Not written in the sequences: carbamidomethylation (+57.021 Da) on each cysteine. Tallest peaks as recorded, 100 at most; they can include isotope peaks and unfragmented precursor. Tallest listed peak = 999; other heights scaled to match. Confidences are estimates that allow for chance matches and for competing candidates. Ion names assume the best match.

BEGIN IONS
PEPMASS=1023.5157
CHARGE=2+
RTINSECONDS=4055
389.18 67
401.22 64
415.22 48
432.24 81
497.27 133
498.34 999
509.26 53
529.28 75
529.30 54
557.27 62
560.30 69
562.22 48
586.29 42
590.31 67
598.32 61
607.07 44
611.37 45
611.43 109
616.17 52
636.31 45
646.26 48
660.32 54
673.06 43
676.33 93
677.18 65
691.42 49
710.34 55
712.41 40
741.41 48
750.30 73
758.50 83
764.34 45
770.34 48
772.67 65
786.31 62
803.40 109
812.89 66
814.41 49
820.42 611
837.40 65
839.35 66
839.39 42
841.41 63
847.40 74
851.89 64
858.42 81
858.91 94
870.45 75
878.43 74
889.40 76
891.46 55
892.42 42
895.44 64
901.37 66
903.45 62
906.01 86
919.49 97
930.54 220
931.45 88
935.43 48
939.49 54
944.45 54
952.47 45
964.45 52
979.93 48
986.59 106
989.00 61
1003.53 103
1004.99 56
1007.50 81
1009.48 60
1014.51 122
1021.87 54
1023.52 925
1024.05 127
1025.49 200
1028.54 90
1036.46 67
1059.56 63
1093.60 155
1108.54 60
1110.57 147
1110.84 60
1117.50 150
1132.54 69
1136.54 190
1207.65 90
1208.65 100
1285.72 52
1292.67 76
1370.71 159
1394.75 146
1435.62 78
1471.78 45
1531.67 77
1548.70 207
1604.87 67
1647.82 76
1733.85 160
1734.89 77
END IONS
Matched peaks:
y4 498.34
y5 +I 611.43
y6 +F 758.50
y8 +GD 930.54
y9 +Y 1093.60
y10 +N 1207.65
y11 +Y 1370.71
y14 +SFE 1733.85
y15++ +Q 931.45
b6 676.33
b7 +Y 839.39
b12 1435.62
b13 +I 1548.70
y14-H2O++ 858.42
y14-NH3++ 858.91
b5-H2O 529.28
b8-H2O 935.43
b13-NH3 1531.67
prec-H2O++ 1014.51
prec++ 1023.52
y10 isotope 1208.65
Sequence: LAQSFEYNYGDFIPILR, 99%
Modified residues: none; Formula: C97H140N22O27; Calculated monoisotopic mass: 2045.0258 Da; Precursor mass error: -4.4 ppm; Intensity explained: 40%; Neutral mass: 2045.017 Da; Stretches of unproven order: L1-A2, S4-E6, G10-D11, P14-R17

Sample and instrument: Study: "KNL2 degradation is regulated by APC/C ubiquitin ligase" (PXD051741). The origin of the sample is Arabidopsis thaliana. Sample details: extract: IgG bead affinity purification, in-gel tryptic digest. Protein cleavage by trypsin. The instrument in this experiment was maXis.